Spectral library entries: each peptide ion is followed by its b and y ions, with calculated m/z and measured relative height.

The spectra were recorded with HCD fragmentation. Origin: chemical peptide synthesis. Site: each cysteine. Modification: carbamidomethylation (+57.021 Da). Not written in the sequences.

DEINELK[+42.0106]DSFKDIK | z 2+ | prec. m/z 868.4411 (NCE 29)
147.1128	42	y1
245.0768	100	b2
260.1969	81	y2
358.1609	29	b3
375.2238	25	y3
472.2038	18	b4
503.3188	18	y4
568.3215	3	y9++
601.2464	46	b5
632.8428	10	y10++
650.3872	9	y5
689.8643	65	y11++
714.3304	16	b6
737.4192	44	y6
738.8463	3	b12++
746.4063	58	y12++
810.9276	18	y13++
852.4462	67	y7
884.4360	9	b7
1022.5517	84	y8
1086.4950	7	b9
1135.6357	65	y9
1264.6783	34	y10
1378.7213	56	y11
1476.6853	52	b12
1491.8053	4	y12
1589.7693	11	b13

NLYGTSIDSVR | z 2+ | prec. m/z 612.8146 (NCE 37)
175.1190	24	y1
228.1343	32	b2
274.1874	5	y2
361.2194	54	y3
391.1976	17	b3
476.2463	18	y4
589.3304	12	y5
676.3624	25	y6
777.4101	16	y7
834.4316	89	y8
997.4949	100	y9

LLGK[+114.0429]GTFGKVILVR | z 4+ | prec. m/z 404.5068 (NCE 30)
175.1190	21	y1
194.1394	1	y3++
227.1754	19	b2
250.6814	2	y4++
274.1874	20	y2
284.1969	1	b3
364.2631	5	y6++
387.2714	65	y3
392.7738	14	y7++
444.6101	29	y11+++
463.6173	11	y12+++
466.3080	29	y8++
500.3555	92	y4
516.8318	12	y9++
526.3348	1	b4
545.3426	100	y10++
558.3322	1	b10++
599.4239	80	y5
666.4115	33	y11++
694.9222	22	y12++
727.5189	8	y6
784.5403	26	y7
931.6088	9	y8
1032.6564	2	y9
1089.6779	8	y10

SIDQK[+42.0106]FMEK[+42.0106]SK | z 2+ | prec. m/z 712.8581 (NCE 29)
147.1128	7	y1
201.1234	30	b2
234.1448	20	y2
316.1503	11	b3
404.2504	27	y3
444.2089	7	b4
491.2573	9	y7++
533.2930	30	y4
555.2866	8	y8++
612.8001	10	y9++
614.3144	14	b5
664.3334	48	y5
669.3421	2	y10++
761.3828	3	b6
811.4019	100	y6
981.5074	54	y7
1109.5659	11	y8
1224.5929	53	y9

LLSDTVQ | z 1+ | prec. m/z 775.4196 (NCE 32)
147.0764	100	y1
227.1754	73	b2
246.1448	76	y2
314.2074	55	b3
347.1925	17	y3
429.2344	41	b4
530.2820	70	b5
629.3505	24	b6

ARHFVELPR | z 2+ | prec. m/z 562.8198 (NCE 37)
175.1190	100	y1
228.1455	22	b2
272.1717	29	y2
365.2044	7	b3
370.6956	17	b6++
385.2558	33	y3
449.2507	30	y7++
512.2728	8	b4
514.2984	15	y4
611.3412	9	b5
613.3668	38	y5
740.3839	76	b6
760.4352	50	y6
853.4679	29	b7
897.4941	62	y7
950.5207	8	b8